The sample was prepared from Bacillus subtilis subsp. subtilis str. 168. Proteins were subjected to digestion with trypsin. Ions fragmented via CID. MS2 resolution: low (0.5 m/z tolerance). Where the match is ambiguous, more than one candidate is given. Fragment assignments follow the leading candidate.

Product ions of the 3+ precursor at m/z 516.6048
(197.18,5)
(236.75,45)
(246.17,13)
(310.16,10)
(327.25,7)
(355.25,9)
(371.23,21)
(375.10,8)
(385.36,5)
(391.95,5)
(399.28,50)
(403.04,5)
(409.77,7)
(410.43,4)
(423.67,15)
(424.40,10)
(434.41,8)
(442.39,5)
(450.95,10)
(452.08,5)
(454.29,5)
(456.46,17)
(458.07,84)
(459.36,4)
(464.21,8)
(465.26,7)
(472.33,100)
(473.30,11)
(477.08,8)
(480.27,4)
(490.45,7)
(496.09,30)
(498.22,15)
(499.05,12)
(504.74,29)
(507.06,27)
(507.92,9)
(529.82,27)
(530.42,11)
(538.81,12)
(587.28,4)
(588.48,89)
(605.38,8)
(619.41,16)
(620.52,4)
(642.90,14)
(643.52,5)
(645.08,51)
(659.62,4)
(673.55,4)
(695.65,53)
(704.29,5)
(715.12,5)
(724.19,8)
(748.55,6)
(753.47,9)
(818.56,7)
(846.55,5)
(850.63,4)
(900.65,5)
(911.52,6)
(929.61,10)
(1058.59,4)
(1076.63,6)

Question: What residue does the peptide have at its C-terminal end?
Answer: Arginine (R).

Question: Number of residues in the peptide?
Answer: Peptide length = 14 residues.

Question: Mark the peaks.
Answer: 246.17 (y2 +AR) | 619.41 (y5 +FPE) | 310.16 (y5^2) | 748.55 (y6 +E) | 588.48 (y10^2) | 645.08 (y11^2 +I) | 695.65 (y12^2 +T) | 464.21 (y12^3) | 724.19 (y13^2 +G) | 929.61 (b9) | 355.25 (b4-H2O) | 327.25 (b7-H2O^2) | 911.52 (b9-H2O) | 456.46 (b9-H2O^2) | 642.90 (b12-H2O^2) | 236.75 (y4^2 or b5^2) | 472.33 (y4 or b5) | 529.82 (b10-H2O^2 or y9-H2O^2) | 538.81 (y9^2 or b10^2) | 620.52 (y5 iso1)

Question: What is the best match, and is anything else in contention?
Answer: TGTIVKAEEFPEAR
Match confidence: very strong

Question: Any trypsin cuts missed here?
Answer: Cleavage did not occur after K6; the total is 1.

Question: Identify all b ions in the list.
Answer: b9.

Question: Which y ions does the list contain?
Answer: y2, y5, y6, y10, y11, y12 and y13.